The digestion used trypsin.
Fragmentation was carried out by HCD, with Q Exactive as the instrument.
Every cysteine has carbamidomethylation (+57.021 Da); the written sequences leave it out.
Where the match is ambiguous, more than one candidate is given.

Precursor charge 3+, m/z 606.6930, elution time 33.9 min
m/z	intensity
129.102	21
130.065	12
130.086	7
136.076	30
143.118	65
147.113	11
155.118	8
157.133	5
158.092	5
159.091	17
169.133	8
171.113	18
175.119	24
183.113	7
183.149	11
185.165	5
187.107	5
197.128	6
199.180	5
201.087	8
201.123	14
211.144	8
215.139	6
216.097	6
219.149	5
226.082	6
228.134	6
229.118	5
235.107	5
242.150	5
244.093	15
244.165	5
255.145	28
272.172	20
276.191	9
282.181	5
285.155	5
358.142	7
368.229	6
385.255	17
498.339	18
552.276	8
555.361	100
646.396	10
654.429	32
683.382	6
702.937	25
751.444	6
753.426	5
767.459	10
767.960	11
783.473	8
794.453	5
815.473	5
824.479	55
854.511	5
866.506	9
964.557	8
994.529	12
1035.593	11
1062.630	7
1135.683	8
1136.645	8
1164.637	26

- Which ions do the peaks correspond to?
  y5 = 555.361; a2 = 143.118; y15^2 = 824.479; y6 = 654.429; y2-NH3 = 255.145; b11 = 1164.637; y13^2 = 702.937; y1 = 175.119; y2 = 272.172; b2 = 171.113; y4 = 498.339; y3 = 385.255; int. NE = 244.093; int. EV-CO = 201.123; int. PL-CO = 183.149; y14^2 iso1 = 767.960; b10 = 1035.593; y14^2 = 767.459; y12^2 = 646.396; b9 = 964.557; y11 = 1135.683; int. AE = 201.087; y7 = 783.473; a11 = 1136.645; int. PL = 211.144; int. NE-H2O = 226.082; b6 = 683.382; y3-NH3 = 368.229; int. NE-CO = 216.097; int. IN = 228.134; y1-NH3 = 158.092; y8 = 854.511; y15-H2O^2 = 815.473; b3 = 285.155; int. PLA = 282.181; int. EV = 229.118

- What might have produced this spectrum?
  GINEIRPLAAEVGILPR
Confidence in the match: 99%

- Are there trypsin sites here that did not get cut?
  Zero.

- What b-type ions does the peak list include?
  b2, b3, b6, b9, b10 and b11.

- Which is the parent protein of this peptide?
  Polyribonucleotide nucleotidyltransferase (pnp, A0A2J4JLB6, Faecalibacterium prausnitzii), residues 327 to 343.

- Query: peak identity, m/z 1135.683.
  m/z 1135.683 represents y11, namely the last 11 residues (PLAAEVGILPR), charge 1+.